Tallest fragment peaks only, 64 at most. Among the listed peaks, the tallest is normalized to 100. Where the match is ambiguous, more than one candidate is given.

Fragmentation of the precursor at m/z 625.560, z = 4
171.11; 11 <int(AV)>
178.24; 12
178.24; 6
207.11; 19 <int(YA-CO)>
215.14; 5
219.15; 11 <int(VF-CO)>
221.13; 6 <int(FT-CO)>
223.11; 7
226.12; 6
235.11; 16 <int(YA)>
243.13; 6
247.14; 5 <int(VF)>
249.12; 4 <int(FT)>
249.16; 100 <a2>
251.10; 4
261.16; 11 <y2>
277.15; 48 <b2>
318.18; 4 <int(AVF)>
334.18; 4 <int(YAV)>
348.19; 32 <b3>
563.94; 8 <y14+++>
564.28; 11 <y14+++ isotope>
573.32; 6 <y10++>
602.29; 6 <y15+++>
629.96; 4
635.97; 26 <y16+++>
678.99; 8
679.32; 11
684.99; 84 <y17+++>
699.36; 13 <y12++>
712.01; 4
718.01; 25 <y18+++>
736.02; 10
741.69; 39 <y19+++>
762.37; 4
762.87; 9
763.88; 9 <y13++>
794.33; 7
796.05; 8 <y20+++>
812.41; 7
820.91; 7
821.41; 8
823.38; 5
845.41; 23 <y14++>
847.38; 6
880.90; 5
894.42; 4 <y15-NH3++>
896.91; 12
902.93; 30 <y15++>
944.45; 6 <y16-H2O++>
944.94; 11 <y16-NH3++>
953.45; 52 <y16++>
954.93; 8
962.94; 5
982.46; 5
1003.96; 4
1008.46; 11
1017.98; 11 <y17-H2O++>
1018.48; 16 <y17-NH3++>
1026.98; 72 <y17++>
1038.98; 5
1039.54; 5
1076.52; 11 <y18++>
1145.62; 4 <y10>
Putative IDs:
* LYAVFTDYEHDKVSRDEAVNK	99%
Formula: C111H167N29O37; Calculated monoisotopic mass: 2498.2078 Da; Share of listed intensity explained: 79%; Species: Homo sapiens

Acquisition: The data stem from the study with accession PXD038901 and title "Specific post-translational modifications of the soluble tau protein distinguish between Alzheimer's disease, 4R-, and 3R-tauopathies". Organism of origin: Homo sapiens. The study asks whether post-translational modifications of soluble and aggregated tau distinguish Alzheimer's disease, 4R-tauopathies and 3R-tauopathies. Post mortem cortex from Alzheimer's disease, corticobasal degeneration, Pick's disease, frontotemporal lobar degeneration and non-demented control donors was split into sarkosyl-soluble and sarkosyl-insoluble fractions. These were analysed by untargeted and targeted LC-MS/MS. The protease used was trypsin. Fragmentation: HCD; instrument: Orbitrap Fusion Lumos.